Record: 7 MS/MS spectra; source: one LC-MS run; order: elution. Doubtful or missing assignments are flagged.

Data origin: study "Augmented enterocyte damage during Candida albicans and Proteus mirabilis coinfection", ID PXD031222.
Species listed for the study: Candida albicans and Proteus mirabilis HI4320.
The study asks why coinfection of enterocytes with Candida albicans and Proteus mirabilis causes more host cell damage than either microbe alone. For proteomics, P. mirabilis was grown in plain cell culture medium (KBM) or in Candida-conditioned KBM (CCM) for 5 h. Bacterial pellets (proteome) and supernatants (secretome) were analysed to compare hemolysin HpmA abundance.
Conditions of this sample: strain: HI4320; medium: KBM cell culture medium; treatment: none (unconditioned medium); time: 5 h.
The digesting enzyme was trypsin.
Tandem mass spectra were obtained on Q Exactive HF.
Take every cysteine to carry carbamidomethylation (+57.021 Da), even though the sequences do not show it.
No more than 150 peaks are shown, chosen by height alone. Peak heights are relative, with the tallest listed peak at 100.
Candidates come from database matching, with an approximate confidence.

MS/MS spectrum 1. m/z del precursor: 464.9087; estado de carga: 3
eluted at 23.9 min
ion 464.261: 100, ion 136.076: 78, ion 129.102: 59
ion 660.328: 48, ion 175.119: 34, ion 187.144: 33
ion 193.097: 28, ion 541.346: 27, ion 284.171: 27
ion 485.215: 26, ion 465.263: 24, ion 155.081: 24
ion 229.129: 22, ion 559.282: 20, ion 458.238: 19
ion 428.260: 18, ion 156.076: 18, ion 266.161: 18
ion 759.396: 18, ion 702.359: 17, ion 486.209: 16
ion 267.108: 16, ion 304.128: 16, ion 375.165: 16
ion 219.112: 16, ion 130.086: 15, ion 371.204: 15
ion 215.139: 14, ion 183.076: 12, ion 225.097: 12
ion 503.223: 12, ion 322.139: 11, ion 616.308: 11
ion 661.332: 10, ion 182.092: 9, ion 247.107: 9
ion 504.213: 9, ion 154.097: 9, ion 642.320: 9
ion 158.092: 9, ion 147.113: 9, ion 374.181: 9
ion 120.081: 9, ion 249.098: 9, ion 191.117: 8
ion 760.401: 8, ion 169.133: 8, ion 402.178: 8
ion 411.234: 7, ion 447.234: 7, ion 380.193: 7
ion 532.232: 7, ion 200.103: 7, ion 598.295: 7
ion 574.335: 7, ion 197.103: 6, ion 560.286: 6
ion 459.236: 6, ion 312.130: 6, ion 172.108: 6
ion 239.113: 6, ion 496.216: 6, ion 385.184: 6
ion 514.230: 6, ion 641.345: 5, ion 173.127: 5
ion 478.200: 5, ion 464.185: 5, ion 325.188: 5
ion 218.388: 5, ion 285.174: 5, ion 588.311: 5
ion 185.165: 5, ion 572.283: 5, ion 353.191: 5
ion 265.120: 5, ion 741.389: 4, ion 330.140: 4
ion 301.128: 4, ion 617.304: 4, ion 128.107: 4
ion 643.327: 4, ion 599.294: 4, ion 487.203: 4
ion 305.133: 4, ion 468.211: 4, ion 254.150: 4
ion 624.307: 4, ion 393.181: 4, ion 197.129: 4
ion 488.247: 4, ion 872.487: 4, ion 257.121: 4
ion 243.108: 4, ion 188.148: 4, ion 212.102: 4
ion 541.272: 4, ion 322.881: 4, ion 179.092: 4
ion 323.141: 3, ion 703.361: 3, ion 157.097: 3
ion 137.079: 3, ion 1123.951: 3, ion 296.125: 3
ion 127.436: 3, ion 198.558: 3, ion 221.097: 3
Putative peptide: QAGYTLVTTSSHK (prob. 99%)
Mods: none; Formula: C60H97N17O21; Monoisotopic mass: 1391.7045 Da; Error: -0.2 ppm; Backbone bonds with an ion: 10 of 12; Neutral mass: 1391.704 Da
Peak identities:
imm Y: 136.076
y1-H2O: 129.102
y6: 660.328
y2: 284.171
a3: 229.129
y5: 559.282
y4: 458.238
y2-H2O: 266.161
y7: 759.396
internal GYT-H2O: 304.128
y1-NH3: 130.086
y3: 371.204
b2-NH3: 183.076
b5-H2O: 503.223
internal GYT: 322.139
b6-H2O: 616.308
y6 M+1: 661.332
b2-H2O: 182.092
b5-NH3: 504.213
y6-H2O: 642.320
y1: 147.113
y7 M+1: 760.401
b4-H2O: 402.178
b2: 200.103
y5 M+1: 560.286
internal SSH: 312.130
a2: 172.108
b3-H2O: 239.113
y2 M+1: 285.174
y11-H2O^2: 588.311
y3-H2O: 353.191
y7-H2O: 741.389
y6-H2O M+1: 643.327
internal GYT-H2O M+1: 305.133
y12-NH3^2: 624.307
y8: 872.487
b3: 257.121
y5-H2O: 541.272
internal GYT M+1: 323.141
imm Y M+1: 137.079

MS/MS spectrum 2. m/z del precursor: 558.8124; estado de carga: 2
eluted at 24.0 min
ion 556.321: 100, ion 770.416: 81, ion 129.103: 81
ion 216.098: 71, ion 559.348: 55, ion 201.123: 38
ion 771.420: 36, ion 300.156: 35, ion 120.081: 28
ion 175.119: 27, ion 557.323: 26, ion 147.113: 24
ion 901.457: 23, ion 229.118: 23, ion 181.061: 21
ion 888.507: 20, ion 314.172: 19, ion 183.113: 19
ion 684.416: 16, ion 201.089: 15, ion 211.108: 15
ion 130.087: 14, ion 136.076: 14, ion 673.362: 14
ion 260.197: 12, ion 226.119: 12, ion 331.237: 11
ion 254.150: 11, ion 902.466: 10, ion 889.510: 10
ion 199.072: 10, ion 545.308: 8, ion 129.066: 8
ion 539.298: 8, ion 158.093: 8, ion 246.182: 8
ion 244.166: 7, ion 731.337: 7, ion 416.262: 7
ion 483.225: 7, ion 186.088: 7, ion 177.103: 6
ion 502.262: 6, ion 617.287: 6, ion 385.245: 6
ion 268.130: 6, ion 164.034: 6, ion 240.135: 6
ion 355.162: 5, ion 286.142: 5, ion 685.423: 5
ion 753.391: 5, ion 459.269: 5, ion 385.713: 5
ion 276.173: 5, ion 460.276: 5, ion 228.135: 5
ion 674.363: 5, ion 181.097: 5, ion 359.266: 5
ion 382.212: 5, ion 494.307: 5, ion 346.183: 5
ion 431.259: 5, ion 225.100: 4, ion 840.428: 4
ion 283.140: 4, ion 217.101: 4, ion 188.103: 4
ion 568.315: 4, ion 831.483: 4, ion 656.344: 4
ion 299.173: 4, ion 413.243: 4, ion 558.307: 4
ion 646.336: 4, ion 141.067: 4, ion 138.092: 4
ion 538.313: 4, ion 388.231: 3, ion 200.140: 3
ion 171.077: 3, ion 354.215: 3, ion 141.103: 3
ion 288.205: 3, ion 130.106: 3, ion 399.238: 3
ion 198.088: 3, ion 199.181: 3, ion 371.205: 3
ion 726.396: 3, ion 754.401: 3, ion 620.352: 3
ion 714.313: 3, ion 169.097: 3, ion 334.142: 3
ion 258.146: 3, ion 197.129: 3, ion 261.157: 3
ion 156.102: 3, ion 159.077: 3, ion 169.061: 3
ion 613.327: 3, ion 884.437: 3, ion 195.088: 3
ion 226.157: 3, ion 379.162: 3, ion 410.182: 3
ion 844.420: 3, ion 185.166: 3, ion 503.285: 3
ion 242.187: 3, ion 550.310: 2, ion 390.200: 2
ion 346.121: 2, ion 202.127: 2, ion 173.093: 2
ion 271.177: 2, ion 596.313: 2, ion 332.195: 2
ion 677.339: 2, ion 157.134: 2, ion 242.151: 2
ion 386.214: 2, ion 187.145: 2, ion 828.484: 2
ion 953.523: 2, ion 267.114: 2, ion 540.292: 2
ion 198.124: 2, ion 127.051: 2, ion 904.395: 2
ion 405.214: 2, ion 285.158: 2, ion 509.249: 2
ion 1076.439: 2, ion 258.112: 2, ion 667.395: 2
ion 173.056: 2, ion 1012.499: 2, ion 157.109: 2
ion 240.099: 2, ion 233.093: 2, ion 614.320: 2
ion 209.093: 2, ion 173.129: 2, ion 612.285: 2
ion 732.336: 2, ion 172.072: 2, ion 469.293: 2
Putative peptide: EVGFKPAGGVR (prob. 99%)
Mods: none; Formula: C50H81N15O14; Monoisotopic mass: 1115.6087 Da; Error: +1.3 ppm; Backbone bonds with an ion: 7 of 10; Neutral mass: 1115.610 Da
Peak identities:
y6: 556.321
a2: 201.123
imm F: 120.081
y1: 175.119
y6 M+1: 557.323
b2: 229.118
y9: 888.507
y7: 684.416
b2-H2O: 211.108
internal PAG: 226.119
y9 M+1: 889.510
y6-NH3: 539.298
y1-NH3: 158.093
internal AGG: 186.088
b3-H2O: 268.130
b3: 286.142
y7 M+1: 685.423
y5: 459.269
internal PAGGV: 382.212
internal PAGG: 283.140
y8: 831.483
y4: 388.231
internal KPAG: 354.215
y4-NH3: 371.205
a3: 258.146
a2 M+1: 202.127
internal AGGV: 285.158
y7-NH3: 667.395
y1-H2O: 157.109
Likely also present: SQMPQEQLR (2+, m/z 558.78): b2 216.098, y2 288.205, y3 416.262, y4 545.308, y5 673.362, y6 770.416, y7 901.457

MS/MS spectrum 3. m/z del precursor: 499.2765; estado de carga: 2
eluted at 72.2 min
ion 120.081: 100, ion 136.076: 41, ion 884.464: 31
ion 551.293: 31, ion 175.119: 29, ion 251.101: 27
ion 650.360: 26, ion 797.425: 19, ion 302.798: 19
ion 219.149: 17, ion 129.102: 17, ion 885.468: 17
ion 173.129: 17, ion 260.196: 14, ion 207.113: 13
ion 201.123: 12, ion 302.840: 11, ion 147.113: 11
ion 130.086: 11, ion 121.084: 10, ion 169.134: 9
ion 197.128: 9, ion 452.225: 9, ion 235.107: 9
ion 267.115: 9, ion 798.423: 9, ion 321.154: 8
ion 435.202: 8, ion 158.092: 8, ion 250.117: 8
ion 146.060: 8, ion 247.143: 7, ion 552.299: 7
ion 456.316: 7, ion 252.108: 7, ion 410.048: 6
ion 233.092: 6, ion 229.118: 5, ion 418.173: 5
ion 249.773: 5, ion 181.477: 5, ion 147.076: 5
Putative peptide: ISFVVNYR (prob. 99%)
Mods: none; Formula: C47H72N12O12; Monoisotopic mass: 996.5393 Da; Error: -0.8 ppm; Backbone bonds with an ion: 6 of 7; Neutral mass: 996.538 Da
Peak identities:
imm F: 120.081
imm Y: 136.076
y7: 884.464
y4: 551.293
y1: 175.119
y5: 650.360
y6: 797.425
internal FV-CO: 219.149
y7 M+1: 885.468
a2: 173.129
internal SF-CO: 207.113
b2: 201.123
imm F M+1: 121.084
y3: 452.225
internal SF: 235.107
y6 M+1: 798.423
y2-NH3: 321.154
y3-NH3: 435.202
y1-NH3: 158.092
internal FV: 247.143
y4 M+1: 552.299

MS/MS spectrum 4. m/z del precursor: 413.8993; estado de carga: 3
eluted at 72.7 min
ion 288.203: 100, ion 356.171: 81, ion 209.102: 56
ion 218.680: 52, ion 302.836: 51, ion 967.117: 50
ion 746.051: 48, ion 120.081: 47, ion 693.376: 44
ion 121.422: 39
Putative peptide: AHFIISAPDIR (prob. 90%)
Mods: none; Formula: C57H90N16O15; Monoisotopic mass: 1238.6772 Da; Error: -0.9 ppm; Backbone bonds with an ion: 3 of 10; Neutral mass: 1238.676 Da
Peak identities:
y2: 288.203
b3: 356.171
b2: 209.102
imm F: 120.081

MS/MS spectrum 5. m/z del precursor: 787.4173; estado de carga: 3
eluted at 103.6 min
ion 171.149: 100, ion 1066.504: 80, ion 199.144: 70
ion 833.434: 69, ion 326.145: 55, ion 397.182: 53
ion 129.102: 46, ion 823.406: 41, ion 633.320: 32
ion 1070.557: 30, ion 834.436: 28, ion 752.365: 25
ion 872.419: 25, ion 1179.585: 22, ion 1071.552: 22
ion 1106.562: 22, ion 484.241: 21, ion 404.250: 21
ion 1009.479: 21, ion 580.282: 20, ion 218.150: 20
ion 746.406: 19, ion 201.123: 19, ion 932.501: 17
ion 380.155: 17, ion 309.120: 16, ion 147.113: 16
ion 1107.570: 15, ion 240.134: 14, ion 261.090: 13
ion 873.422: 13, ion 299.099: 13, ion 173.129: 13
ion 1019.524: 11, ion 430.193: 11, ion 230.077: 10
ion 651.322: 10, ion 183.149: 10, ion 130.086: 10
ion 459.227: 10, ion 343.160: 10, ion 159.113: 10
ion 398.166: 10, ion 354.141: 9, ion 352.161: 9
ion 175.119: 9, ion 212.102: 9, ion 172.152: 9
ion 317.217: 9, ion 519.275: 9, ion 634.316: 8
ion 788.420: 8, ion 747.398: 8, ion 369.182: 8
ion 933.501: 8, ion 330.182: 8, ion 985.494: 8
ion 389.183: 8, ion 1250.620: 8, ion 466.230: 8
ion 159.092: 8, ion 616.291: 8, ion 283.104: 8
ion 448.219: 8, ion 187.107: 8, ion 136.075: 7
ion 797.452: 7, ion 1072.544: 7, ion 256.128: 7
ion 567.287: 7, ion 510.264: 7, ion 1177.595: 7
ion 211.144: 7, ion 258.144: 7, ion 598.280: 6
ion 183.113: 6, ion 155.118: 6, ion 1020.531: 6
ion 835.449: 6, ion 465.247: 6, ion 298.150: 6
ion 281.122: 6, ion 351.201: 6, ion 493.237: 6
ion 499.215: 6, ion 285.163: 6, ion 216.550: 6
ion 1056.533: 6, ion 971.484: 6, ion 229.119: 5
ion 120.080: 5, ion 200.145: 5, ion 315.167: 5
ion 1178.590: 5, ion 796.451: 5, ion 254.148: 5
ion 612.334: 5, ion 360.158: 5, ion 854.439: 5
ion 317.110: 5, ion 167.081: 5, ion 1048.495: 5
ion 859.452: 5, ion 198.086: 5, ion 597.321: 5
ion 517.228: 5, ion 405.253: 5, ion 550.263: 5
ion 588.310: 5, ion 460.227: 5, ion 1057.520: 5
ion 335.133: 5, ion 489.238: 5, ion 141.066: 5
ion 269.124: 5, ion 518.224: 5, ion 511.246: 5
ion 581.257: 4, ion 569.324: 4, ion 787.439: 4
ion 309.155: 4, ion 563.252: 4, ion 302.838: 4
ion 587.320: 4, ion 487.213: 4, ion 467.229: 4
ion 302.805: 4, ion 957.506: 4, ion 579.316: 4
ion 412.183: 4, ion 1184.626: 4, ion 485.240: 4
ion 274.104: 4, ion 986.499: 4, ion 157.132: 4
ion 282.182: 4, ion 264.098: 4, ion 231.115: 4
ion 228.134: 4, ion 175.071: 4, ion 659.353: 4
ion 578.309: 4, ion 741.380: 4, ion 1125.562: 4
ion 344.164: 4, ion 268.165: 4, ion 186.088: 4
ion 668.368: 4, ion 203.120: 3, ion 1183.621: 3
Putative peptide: VVMEKPLGTDLASSVSINDSVAK (prob. 99%)
Mods: none; Formula: C101H174N26O36S; Monoisotopic mass: 2359.2305 Da; Error: -0.2 ppm; Backbone bonds with an ion: 18 of 22; Neutral mass: 2359.230 Da
Peak identities:
a2: 171.149
b2: 199.144
y8: 833.434
y1-H2O: 129.102
y6: 633.320
b10: 1070.557
y8 M+1: 834.436
b10 M+1: 1071.552
y11: 1106.562
internal PLGTD: 484.241
y4: 404.250
y2: 218.150
y7: 746.406
y2-NH3: 201.123
y9: 932.501
y1: 147.113
y11 M+1: 1107.570
internal SVA-H2O: 240.134
internal NDS-H2O: 299.099
y10: 1019.524
internal SIND: 430.193
y1-NH3: 130.086
b4: 459.227
internal IND: 343.160
y3^2: 159.113
a2 M+1: 172.152
y3: 317.217
y5: 519.275
y9 M+1: 933.501
b3: 330.182
internal MEK: 389.183
y6-NH3: 616.291
b7: 797.452
y10^2: 510.264
y12: 1177.595
internal SVA: 258.144
y10 M+1: 1020.531
b5-H2O^2: 285.163
b2 M+1: 200.145
internal SIN: 315.167
y12 M+1: 1178.590
internal VME: 360.158
internal NDS: 317.110
internal PLGTDL: 597.321
y4 M+1: 405.253
b4 M+1: 460.227
b5: 587.320
b11 M+1: 1184.626
internal PLGTD M+1: 485.240
internal GTD: 274.104
internal IND M+1: 344.164
internal PLG: 268.165
b11: 1183.621

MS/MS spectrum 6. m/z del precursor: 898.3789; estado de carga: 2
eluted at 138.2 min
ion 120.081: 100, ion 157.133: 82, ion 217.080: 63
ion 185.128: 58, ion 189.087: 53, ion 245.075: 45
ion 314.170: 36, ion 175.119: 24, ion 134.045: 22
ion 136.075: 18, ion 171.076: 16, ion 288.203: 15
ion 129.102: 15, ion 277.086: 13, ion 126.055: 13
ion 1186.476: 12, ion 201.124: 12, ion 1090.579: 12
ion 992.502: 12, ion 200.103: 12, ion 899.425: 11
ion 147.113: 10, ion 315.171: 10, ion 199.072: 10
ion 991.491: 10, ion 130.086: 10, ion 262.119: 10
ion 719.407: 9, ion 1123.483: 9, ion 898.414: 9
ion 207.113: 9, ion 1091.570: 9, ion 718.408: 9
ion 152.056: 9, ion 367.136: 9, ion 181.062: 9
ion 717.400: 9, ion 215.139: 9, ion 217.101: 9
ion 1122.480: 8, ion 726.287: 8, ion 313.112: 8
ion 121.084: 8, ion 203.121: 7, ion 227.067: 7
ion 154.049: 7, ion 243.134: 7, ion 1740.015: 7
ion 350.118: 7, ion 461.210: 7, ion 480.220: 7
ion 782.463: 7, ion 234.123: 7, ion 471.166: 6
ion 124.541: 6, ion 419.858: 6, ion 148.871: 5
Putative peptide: ALEM[Oxidation]IDMHGGDLFSED (prob. 70%); alternatively ALEMIDM[Oxidation]HGGDLFSED (prob. 20%)
Localization is not certain.
Neutral mass: 1794.743 Da
Peak identities (best match):
imm F: 120.081
a2: 157.133
internal SE: 217.080
b2: 185.128
internal SE-CO: 189.087
y2-H2O: 245.075
b3: 314.170
y1: 134.045
internal EM[Oxidation]: 277.086
b11: 1186.476
b3 M+1: 315.171
internal SE-H2O: 199.072
b11-CH4SO M+1: 1123.483
internal HGGD: 367.136
internal LE-CO: 215.139
b11-CH4SO: 1122.480
imm F M+1: 121.084
internal LE: 243.134
y3: 350.118
b4: 461.210

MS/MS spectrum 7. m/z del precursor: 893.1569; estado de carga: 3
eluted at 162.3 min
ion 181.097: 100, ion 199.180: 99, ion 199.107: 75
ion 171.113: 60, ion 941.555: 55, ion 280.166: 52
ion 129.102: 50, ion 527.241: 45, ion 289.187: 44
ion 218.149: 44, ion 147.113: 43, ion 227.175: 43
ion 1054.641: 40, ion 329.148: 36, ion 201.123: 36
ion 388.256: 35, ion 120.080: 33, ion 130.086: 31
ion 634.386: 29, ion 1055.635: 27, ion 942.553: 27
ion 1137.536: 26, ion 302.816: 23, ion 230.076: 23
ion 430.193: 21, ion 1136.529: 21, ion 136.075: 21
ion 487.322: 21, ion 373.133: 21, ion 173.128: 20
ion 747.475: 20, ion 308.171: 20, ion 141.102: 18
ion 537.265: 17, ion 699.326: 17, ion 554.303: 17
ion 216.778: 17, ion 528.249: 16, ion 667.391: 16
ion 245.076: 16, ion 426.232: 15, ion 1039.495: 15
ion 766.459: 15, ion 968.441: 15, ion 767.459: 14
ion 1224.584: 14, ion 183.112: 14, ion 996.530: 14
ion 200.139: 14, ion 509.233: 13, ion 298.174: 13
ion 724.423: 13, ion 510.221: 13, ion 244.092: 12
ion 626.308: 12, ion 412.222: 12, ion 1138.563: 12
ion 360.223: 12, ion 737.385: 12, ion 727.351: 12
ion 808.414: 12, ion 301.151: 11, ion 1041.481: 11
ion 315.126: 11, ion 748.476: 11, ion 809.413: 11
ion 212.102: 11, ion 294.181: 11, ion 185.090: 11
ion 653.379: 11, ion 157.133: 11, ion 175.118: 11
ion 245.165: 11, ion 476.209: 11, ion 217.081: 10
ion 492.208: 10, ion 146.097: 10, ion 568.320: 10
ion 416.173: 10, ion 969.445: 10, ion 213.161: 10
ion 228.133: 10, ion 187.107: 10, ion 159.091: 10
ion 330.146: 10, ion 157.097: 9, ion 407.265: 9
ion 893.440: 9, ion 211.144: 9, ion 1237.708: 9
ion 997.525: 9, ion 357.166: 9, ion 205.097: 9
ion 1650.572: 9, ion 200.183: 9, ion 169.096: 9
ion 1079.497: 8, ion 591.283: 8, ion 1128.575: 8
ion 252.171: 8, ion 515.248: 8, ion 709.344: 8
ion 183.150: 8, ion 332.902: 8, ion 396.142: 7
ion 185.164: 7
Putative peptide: LIPTVNDVTAQDEQVLGHLFVVAAK (prob. 90%)
Mods: none; Formula: C121H197N31O37; Monoisotopic mass: 2676.4487 Da; Error: +0.1 ppm; Backbone bonds with an ion: 10 of 24; Neutral mass: 2676.449 Da
Peak identities:
a2: 199.180
y9: 941.555
internal PTV-H2O: 280.166
y1-H2O: 129.102
y3: 289.187
y2: 218.149
y1: 147.113
b2: 227.175
y10: 1054.641
y2-NH3: 201.123
y4: 388.256
imm F: 120.080
y1-NH3: 130.086
y6: 634.386
y9 M+1: 942.553
internal TVND: 430.193
y5: 487.322
internal QDE: 373.133
y7: 747.475
internal LGH: 308.171
y2-H2O: 200.139
internal PTV: 298.174
internal TAQ: 301.151
y7 M+1: 748.476
b4-H2O: 407.265
a2 M+1: 200.183